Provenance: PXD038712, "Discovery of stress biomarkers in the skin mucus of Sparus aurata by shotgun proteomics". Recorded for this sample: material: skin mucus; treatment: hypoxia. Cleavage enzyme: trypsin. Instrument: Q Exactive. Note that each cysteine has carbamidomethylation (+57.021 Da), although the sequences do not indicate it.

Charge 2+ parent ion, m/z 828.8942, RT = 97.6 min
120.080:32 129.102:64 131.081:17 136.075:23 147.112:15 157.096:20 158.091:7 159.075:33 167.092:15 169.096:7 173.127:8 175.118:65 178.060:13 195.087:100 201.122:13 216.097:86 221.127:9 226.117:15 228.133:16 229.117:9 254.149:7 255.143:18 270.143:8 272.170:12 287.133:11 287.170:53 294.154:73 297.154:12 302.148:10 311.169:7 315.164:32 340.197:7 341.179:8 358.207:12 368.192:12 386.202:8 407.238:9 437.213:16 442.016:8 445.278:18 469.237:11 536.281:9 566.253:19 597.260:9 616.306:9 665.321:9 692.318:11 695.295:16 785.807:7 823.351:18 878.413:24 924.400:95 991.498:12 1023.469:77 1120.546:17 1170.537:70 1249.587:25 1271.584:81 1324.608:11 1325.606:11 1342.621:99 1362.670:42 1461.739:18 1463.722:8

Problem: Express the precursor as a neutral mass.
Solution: Using (m/z − 1.00728) × 2, the mass is 1655.774 Da.

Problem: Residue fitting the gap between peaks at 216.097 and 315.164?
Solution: For a gap of 99.067, the match is valine (V), with residue mass 99.068.

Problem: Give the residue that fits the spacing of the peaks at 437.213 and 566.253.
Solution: The difference is 129.040, which corresponds to glutamate (E), residue mass 129.043.

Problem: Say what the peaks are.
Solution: 175.118 = y(1) +R, 437.213 = y(3) +FD, 566.253 = y(4) +E, 695.295 = y(5) +E, 823.351 = y(6) +Q, 924.400 = y(7) +T, 1023.469 = y(8) +V, 1170.537 = y(9) +F, 1271.584 = y(10) +T, 1342.621 = y(11) +A, 159.075 = b(2) +SA, 216.097 = b(3) +G, 315.164 = b(4) +V, 386.202 = b(5) +A, 158.091 = y(1)-NH3, 1324.608 = y(11)-H2O, 1325.606 = y(11)-NH3, 297.154 = b(4)-H2O, 368.192 = b(5)-H2O, 469.237 = b(6)-H2O, 616.306 = b(7)-H2O, 131.081 = a(2), 287.170 = a(4), 358.207 = a(5), 129.102 = internal GV-CO, 157.096 = internal GV, 173.127 = internal VT-CO, 201.122 = internal VT, 228.133 = internal AGV, 120.080 = imm. F

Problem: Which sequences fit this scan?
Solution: SAGVATFVTQEEFDR
ID confidence: 0.99
Competing matches: nothing close
Apparently also in the isolation window: GHVIEEISVMGTPMR/2 at m/z 828.42, with 195.087 = b(2), 294.154 = b(3), 407.238 = b(4), 536.281 = b(5), 665.321 = b(6), 692.318 = y(6), 878.413 = y(8), 991.498 = y(9), 1120.546 = y(10), 1249.587 = y(11), 1362.670 = y(12), 1461.739 = y(13)